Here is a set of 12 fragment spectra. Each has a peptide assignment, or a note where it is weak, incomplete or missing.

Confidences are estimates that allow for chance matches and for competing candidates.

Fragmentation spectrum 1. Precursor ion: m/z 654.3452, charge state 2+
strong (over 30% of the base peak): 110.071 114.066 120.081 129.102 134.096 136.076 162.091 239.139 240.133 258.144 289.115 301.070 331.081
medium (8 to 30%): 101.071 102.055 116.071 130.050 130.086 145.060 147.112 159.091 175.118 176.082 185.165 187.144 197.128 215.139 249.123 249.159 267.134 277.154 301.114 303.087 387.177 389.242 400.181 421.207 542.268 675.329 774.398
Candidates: {"[Carbamyl]-TLYIVADNVEK": 0.85}
Molecular formula: C58H94N14O20; Calculated monoisotopic mass: 1306.6769 Da; Residues whose order the peaks leave open: A6-E10
Fragment assignments: 147.112 y1, 675.329 y6, 774.398 y7, 145.060 b1, 258.144 b2, 421.207 b3, 129.102 y1-H2O, 130.086 y1-NH3, 240.133 b2-H2O, 301.114 int ADN, 400.181 int VADN, 102.055 immonium E, 136.076 immonium Y

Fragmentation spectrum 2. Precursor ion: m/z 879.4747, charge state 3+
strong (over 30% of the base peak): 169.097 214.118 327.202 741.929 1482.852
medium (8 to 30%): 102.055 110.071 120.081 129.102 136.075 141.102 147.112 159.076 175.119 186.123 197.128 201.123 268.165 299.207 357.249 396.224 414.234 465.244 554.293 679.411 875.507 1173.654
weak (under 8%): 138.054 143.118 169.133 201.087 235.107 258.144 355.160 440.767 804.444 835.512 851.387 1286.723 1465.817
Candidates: {"[Carbamyl]-GLLSSAEGEPAVPVLSNHRPPQPLK": 0.40}
Fragment assignments: 147.112 y1, 357.249 y3, 679.411 y6, 835.512 y7, 1173.654 y10, 1286.723 y11, 1482.852 y13, 741.929 y13 2+, 875.507 y16 2+, 214.118 b2, 327.202 b3, 414.234 b4, 129.102 y1-H2O, 1465.817 y13-NH3, 396.224 b4-H2O, 554.293 b6-H2O, 186.123 a2, 299.207 a3, 141.102 int PA-CO, 159.076 int SA, 169.097 int PA, 169.133 int VP-CO, 197.128 int VP, 201.087 int AE, 201.123 int LS, 268.165 int PAV, 355.160 int GEPA, 102.055 immonium E, 110.071 immonium H

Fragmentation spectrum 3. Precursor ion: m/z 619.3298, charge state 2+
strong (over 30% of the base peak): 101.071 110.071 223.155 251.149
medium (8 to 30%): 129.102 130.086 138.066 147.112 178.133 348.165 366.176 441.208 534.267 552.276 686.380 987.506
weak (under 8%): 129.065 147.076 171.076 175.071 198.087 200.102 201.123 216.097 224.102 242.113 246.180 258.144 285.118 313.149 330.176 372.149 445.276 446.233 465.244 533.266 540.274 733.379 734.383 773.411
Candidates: {"HIDVSPGSAQVK": 0.99}
Molecular formula: C53H88N16O18; Calculated monoisotopic mass: 1236.6463 Da; Residues whose order the peaks leave open: H1-I2, P6-S8, A9-Q10
Fragment assignments: 147.112 y1, 246.180 y2, 445.276 y4, 686.380 y7, 773.411 y8, 987.506 y10, 251.149 b2, 366.176 b3, 465.244 b4, 552.276 b5, 129.102 y1-H2O, 130.086 y1-NH3, 348.165 b3-H2O, 534.267 b5-H2O, 223.155 a2, 198.087 int GSA-H2O, 200.102 int AQ, 216.097 int GSA, 224.102 int SPG-H2O, 242.113 int SPG, 313.149 int PGSA, 441.208 int PGSAQ, 540.274 int PGSAQV, 101.071 immonium Q, 110.071 immonium H

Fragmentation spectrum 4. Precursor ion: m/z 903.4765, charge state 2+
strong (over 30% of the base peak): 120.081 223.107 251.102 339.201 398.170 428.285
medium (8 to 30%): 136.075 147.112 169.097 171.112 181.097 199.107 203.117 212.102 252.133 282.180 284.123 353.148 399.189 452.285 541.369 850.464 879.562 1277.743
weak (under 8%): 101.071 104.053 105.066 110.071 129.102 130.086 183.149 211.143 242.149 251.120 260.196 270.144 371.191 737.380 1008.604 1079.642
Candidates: {"SYFMPTAEPLQLPAIK": 0.99}
Molecular formula: C85H132N18O23S; Calculated monoisotopic mass: 1804.9433 Da; Residues whose order the peaks leave open: S1-Y2, P5-T6, P9-Q11, P13-A14
Fragment assignments: 147.112 y1, 260.196 y2, 428.285 y4, 541.369 y5, 879.562 y8, 1008.604 y9, 1079.642 y10, 1277.743 y12, 251.102 b2, 398.170 b3, 129.102 y1-H2O, 130.086 y1-NH3, 223.107 a2, 169.097 int PA, 171.112 int PT-CO, 181.097 int PT-H2O, 183.149 int PL-CO, 199.107 int PT, 211.143 int PL, 242.149 int LQ, 252.133 int PTA-H2O, 270.144 int PTA, 282.180 int LPA, 339.201 int PLQ, 399.189 int PTAE, 452.285 int PLQL, 101.071 immonium Q, 104.053 immonium M, 120.081 immonium F, 136.075 immonium Y

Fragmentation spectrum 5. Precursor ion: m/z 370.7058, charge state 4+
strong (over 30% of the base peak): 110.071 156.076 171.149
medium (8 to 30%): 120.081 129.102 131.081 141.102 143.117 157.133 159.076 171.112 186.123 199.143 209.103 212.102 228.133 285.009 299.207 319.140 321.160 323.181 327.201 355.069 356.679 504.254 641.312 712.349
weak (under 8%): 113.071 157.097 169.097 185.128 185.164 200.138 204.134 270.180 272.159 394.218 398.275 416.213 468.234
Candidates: {"VVAGVASALAHK[Carbamidomethyl]YH": 0.75, "VVAGVASALAH[Carbamidomethyl]KYH": 0.15}
Fragment assignments, assuming the first: 156.076 y1, 319.140 y2, 504.254 y3, 641.312 y4, 321.160 y4 2+, 712.349 y5, 356.679 y5 2+, 199.143 b2, 270.180 b3, 327.201 b4, 171.149 a2, 299.207 a4, 129.102 int GV-CO, 131.081 int AS-CO, 143.117 int VA-CO, 157.097 int GV, 157.133 int AL-CO, 159.076 int AS, 171.112 int VA, 185.128 int AL, 209.103 int AH, 228.133 int VAG, 272.159 int SAL, 323.181 int HK[Carbamidomethyl], 394.218 int AHK[Carbamidomethyl], 110.071 immonium H

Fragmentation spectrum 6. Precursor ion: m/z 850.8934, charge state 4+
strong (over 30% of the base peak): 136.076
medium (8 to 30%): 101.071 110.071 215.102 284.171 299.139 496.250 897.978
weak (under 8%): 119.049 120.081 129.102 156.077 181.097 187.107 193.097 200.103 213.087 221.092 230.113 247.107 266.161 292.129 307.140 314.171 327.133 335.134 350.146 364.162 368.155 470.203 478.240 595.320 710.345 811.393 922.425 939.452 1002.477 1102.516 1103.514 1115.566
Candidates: unknown

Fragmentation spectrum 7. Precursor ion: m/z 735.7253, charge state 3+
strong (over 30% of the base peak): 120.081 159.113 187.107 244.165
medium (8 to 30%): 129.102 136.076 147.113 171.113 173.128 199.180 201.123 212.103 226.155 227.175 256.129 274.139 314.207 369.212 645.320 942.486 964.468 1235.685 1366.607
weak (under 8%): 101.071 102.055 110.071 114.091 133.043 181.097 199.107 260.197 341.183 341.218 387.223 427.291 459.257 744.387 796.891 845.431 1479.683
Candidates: {"SVSLIILLTDGEPTVGETNPK and a sodium ion in place of a proton (+21.982 Da), position not fixed by the fragments": 0.90}
Fragment assignments: 147.113 y1, 244.165 y2, 459.257 y4, 645.320 y6, 744.387 y7, 845.431 y8, 942.486 y9, 1366.607 y13, 1479.683 y14, 796.891 y15 2+, 187.107 b2, 274.139 b3, 387.223 b4, 129.102 y1-H2O, 226.155 y2-H2O, 341.183 y3-NH3, 256.129 b3-H2O, 369.212 b4-H2O, 159.113 a2, 171.113 int PT-CO, 173.128 int SL-CO, 181.097 int PT-H2O, 199.107 int PT, 199.180 int LI-CO, 201.123 int SL, 212.103 int NP, 227.175 int LI, 314.207 int SLI, 427.291 int SLII, 102.055 immonium E

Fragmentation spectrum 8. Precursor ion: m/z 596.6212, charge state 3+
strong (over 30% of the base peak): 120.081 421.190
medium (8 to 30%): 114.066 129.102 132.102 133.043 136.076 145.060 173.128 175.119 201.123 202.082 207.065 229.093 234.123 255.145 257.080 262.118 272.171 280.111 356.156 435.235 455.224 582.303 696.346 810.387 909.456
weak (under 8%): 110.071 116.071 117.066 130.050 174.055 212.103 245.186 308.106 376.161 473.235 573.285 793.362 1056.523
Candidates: {"SGGATVVC[Carbamidomethyl]FVNNFYPR": 0.99}
Molecular formula: C80H118N22O23S; Calculated monoisotopic mass: 1786.8461 Da; Residues whose order the peaks leave open: S1-G2, A4-V6, V7-C8
Fragment assignments: 175.119 y1, 272.171 y2, 435.235 y3, 582.303 y4, 696.346 y5, 810.387 y6, 909.456 y7, 1056.523 y8, 145.060 b2, 202.082 b3, 473.235 b6, 255.145 y2-NH3, 793.362 y6-NH3, 356.156 b5-H2O, 117.066 a2, 173.128 int TV-CO, 201.123 int TV, 229.093 int NN, 234.123 int NF-CO, 262.118 int NF, 280.111 int C[Carbamidomethyl]F-CO, 308.106 int C[Carbamidomethyl]F, 376.161 int NNF, 120.081 immonium F, 133.043 immonium C(cam), 136.076 immonium Y

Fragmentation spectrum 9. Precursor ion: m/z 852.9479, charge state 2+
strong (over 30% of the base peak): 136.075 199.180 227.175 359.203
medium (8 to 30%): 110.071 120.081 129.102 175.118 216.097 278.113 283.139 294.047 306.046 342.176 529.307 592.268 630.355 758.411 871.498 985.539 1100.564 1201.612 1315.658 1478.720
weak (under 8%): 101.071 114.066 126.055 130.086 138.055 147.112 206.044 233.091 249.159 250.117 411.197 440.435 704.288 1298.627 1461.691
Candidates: {"LIYNTN[Deamidated]NLQTGIPSR": 0.98}
Molecular formula: C74H121N21O25; Calculated monoisotopic mass: 1703.8842 Da; Residues whose order the peaks leave open: G11-I12, P13-S14
Fragment assignments: 175.118 y1, 359.203 y3, 529.307 y5, 630.355 y6, 758.411 y7, 871.498 y8, 985.539 y9, 1100.564 y10, 1201.612 y11, 1315.658 y12, 1478.720 y13, 227.175 b2, 342.176 y3-NH3, 1298.627 y12-NH3, 1461.691 y13-NH3, 199.180 a2, 216.097 int NT, 250.117 int YN-CO, 278.113 int YN, 101.071 immonium Q, 136.075 immonium Y

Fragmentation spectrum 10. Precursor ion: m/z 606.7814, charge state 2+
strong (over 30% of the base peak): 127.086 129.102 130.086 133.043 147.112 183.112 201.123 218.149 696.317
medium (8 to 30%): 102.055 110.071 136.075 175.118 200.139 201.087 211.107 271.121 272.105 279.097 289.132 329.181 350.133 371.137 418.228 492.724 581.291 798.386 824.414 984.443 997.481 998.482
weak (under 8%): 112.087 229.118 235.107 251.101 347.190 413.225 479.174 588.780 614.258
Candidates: {"EVC[Carbamidomethyl]KN[Deamidated]YAEAK": 0.99}
Molecular formula: C51H81N13O19S; Calculated monoisotopic mass: 1211.5492 Da; Residues whose order the peaks leave open: E1-V2
Fragment assignments: 147.112 y1, 218.149 y2, 347.190 y3, 418.228 y4, 581.291 y5, 696.317 y6, 824.414 y7, 984.443 y8, 492.724 y8 2+, 229.118 b2, 129.102 y1-H2O, 130.086 y1-NH3, 200.139 y2-H2O, 329.181 y3-H2O, 211.107 b2-H2O, 371.137 b3-H2O, 614.258 b5-H2O, 102.055 a1, 201.123 a2, 201.087 int AE, 235.107 int YA, 251.101 int N[Deamidated]Y-CO, 279.097 int N[Deamidated]Y, 289.132 int C[Carbamidomethyl]K, 350.133 int N[Deamidated]YA, 479.174 int N[Deamidated]YAE, 133.043 immonium C(cam), 136.075 immonium Y

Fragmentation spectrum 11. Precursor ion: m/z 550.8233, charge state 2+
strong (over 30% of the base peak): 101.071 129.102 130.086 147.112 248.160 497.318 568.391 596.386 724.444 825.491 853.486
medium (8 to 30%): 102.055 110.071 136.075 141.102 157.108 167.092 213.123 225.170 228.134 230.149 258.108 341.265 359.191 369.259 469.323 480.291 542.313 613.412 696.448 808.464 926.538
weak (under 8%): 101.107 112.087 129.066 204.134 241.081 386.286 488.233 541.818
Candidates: {"RLVQVQETK": 0.99}
Molecular formula: C47H85N15O15; Calculated monoisotopic mass: 1099.6350 Da; Residues whose order the peaks leave open: R1-V3
Fragment assignments: 147.112 y1, 248.160 y2, 369.259 b3, 497.318 b4, 596.386 b5, 724.444 b6, 853.486 b7, 129.102 y1-H2O, 130.086 y1-NH3, 230.149 y2-H2O, 359.191 y3-H2O, 488.233 y4-NH3, 480.291 b4-NH3, 341.265 a3, 469.323 a4, 568.391 a5, 696.448 a6, 825.491 a7, 541.818 prec-H2O 2+, 542.313 prec-NH3 2+, 228.134 int VQ, 258.108 int QE, 101.071 immonium Q, 101.107 immonium K, 102.055 immonium E, 112.087 immonium R-NH3

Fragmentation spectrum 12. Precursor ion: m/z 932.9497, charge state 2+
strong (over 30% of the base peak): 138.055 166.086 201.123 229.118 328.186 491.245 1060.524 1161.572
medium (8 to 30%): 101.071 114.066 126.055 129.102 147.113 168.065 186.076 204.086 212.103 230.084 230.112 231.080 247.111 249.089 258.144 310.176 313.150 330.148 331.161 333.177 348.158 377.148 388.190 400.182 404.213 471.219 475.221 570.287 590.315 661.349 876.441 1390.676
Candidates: {"DIVM[Oxidation]TQTPSSQAVSAGEK": 0.99}
Molecular formula: C76H129N21O31S; Calculated monoisotopic mass: 1863.8884 Da; Residues whose order the peaks leave open: D1-I2, T5-Q6, P8-S9, S10-Q11, G16-E17
Fragment assignments: 147.113 y1, 333.177 y3, 404.213 y4, 491.245 y5, 590.315 y6, 661.349 y7, 876.441 y9, 1060.524 y11, 1161.572 y12, 1390.676 y14, 229.118 b2, 328.186 b3, 475.221 b4, 129.102 y1-H2O, 258.144 y2-H2O, 310.176 b3-H2O, 201.123 a2, 212.103 int TQ-H2O, 230.112 int TQ, 231.080 int M[Oxidation]T-H2O, 247.111 int VM[Oxidation], 249.089 int M[Oxidation]T, 313.150 int TQT-H2O, 330.148 int VM[Oxidation]T-H2O, 331.161 int TQT, 348.158 int VM[Oxidation]T, 377.148 int M[Oxidation]TQ, 400.182 int PSSQ, 471.219 int PSSQA, 570.287 int PSSQAV, 101.071 immonium Q

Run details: The sample comes from Rattus norvegicus. The study defines the protein composition of scent marks deposited by female rats and compares it with voided urine and clitoral gland extracts to identify the tissue origin of scent proteins. Samples come from Brown Norway and Wistar Han laboratory females and from wild-caught females, and were analysed by label-free quantitative proteomics. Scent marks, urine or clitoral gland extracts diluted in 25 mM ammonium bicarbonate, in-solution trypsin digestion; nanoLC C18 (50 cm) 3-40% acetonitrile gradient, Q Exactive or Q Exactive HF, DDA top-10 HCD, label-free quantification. For digestion, trypsin was used.